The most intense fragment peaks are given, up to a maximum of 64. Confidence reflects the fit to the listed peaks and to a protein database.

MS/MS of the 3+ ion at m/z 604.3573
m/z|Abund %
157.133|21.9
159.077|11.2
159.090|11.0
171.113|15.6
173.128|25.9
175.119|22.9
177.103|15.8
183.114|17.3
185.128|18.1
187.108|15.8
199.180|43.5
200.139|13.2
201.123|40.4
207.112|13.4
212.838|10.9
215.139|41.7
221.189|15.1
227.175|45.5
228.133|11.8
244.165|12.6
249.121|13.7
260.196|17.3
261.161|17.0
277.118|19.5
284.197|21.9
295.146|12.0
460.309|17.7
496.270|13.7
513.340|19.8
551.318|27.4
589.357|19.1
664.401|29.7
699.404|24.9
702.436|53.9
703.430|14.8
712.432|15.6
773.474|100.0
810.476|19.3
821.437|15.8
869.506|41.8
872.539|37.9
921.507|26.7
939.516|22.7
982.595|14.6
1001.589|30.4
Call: EIKPTLQEVALELSLK, 90%
Modifications: none; Protein match: IclR family transcriptional regulator (aq_1510, O67479); Observed mass: 1810.050 Da; Order taken from the database: E1-Q7, L13-S14, L15-K16
Explained peaks: {"157.133": "internal-AL-CO", "171.113": "internal-VA", "173.128": "internal-LS-CO", "183.114": "internal-LS-H2O", "185.128": "internal-AL", "201.123": "internal-LS", "215.139": "a2", "260.196": "y2", "284.197": "internal-VAL", "460.309": "y4", "551.318": "b5-H2O", "589.357": "y5", "664.401": "b6-H2O", "702.436": "y6", "773.474": "y7", "810.476": "b7", "872.539": "y8", "921.507": "b8-H2O", "939.516": "b8", "1001.589": "y9"}

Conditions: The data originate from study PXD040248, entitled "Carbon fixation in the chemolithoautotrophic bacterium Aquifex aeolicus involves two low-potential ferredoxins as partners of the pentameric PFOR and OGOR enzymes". Source species: Aquifex aeolicus. Conditions of this sample: strain: VF5; material: cells; medium: SME mineral medium with H2/CO2 and thiosulfate; time: late exponential phase; extract: soluble fraction. Digestion was done with trypsin. The instrument in this experiment was Q Exactive; ions were fragmented by HCD.